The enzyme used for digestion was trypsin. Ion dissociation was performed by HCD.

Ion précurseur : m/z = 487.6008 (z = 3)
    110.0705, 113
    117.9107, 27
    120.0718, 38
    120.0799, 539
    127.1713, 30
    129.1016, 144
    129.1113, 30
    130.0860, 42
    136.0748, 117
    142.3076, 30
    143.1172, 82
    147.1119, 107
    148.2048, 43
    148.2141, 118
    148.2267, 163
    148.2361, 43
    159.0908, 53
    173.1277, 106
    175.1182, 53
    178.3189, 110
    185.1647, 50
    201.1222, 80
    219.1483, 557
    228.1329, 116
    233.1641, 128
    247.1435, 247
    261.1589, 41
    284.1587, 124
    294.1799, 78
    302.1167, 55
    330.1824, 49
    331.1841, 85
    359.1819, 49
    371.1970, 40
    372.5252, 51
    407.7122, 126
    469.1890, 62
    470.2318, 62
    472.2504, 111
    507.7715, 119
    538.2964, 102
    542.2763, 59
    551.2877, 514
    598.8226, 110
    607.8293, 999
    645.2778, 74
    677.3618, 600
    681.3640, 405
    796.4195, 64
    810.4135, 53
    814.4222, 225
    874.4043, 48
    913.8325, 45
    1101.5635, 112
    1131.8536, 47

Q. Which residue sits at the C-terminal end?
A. Lysine, written K.

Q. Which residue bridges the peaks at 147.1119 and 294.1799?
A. The difference is 147.0680, which corresponds to phenylalanine (F), residue mass 147.0684.

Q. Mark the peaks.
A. 607.83 -> y11^2; 677.36 -> y6; 219.15 -> a2; 120.08 -> F immonium; 551.29 -> y10^2; 681.36 -> y12^2; 247.14 -> b2; 814.42 -> y7; 129.10 -> y1-H2O; 233.16 -> int(FL-CO); 407.71 -> y7^2; 507.77 -> y9^2; 110.07 -> H immonium; 1101.56 -> y10; 598.82 -> y11-H2O^2; 147.11 -> y1; 173.13 -> int(LS-CO); 201.12 -> int(LS); 294.18 -> y2; 542.28 -> y10-H2O^2; 330.18 -> y6-H2O^2; 130.09 -> y1-NH3; 261.16 -> int(FL)

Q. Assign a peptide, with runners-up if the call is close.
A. VFLSTVHPNATFK
Estimated confidence: almost certain, 99%

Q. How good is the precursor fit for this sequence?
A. Error -1.2 ppm vs. calculated m/z 487.6014.

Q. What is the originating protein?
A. Exocyst complex component SEC5 (FGENESH: predicted gene_9.179, A0A0K3CJY4, Rhodotorula toruloides), residues 178 to 190 (other genes whose proteins hold it: 3).